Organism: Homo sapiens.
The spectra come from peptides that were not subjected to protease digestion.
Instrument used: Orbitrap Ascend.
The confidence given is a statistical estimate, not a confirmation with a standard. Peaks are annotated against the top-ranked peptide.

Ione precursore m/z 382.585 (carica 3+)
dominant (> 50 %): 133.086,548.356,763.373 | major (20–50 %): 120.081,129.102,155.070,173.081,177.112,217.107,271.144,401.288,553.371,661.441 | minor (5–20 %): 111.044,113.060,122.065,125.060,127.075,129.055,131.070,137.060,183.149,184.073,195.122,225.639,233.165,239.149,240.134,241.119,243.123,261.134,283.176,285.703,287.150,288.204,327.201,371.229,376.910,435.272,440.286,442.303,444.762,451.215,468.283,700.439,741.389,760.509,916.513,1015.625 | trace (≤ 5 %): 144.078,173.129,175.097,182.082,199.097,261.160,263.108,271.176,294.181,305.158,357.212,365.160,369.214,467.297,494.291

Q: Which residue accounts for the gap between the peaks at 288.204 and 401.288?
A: Subtraction gives 113.084, which matches the residue mass of leucine or isoleucine (L/I) (113.084).

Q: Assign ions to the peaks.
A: 288.204 = y2 +RL; 401.288 = y3 +L; 548.356 = y4 +F; 661.441 = y5 +L; 760.509 = y6 +V; 271.176 = y2-NH3; 240.134 = b2-H2O; 241.119 = b2-NH3; 369.214 = b3-NH3; 467.297 = b4-H2O; 468.283 = b4-NH3; 376.910 = prec-NH3 3+; 357.212 = internal EKV; 120.081 = imm(F)

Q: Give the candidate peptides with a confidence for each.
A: KEKVLFLRL
Reliability: firm
Close rivals: none found

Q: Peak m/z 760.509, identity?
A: Peak m/z 760.509 -> y6: the last 6 residues (VLFLRL), charge 1+.

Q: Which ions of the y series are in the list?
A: y2, y3, y4, y5 and y6.

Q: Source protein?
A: NEDD8 ultimate buster 1 (NUB1, Q9Y5A7), residues 334 to 342.